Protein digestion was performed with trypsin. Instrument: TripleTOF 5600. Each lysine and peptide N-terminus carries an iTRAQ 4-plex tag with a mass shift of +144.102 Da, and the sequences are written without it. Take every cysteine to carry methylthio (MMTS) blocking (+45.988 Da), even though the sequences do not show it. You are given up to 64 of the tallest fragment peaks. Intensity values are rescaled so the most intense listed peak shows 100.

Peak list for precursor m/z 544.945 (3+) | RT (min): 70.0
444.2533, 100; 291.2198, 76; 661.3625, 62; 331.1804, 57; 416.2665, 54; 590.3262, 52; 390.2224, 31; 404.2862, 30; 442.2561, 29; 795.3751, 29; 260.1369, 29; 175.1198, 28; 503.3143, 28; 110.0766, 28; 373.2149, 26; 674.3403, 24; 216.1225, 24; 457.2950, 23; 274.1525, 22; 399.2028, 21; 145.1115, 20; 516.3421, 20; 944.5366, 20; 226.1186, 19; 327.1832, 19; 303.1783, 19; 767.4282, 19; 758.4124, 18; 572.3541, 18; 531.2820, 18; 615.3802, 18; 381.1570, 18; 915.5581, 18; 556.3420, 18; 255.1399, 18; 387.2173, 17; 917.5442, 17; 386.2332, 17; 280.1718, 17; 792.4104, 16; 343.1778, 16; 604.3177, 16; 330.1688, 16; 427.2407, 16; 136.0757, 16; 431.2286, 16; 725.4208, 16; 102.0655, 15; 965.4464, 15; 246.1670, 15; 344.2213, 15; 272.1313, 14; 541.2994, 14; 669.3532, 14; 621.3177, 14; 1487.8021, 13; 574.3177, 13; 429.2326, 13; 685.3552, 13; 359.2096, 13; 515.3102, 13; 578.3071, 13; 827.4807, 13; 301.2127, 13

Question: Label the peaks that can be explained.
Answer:
y1: 175.12
y2: 303.18
y5: 590.33
y6: 661.36
y6 2+: 331.18
y7: 792.41
b1: 260.14
b3: 444.25
a3: 416.27

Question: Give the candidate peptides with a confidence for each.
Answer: DALPQGDMASLSQR
Certainty: very strong

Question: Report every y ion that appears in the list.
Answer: y1, y2, y5, y6 and y7.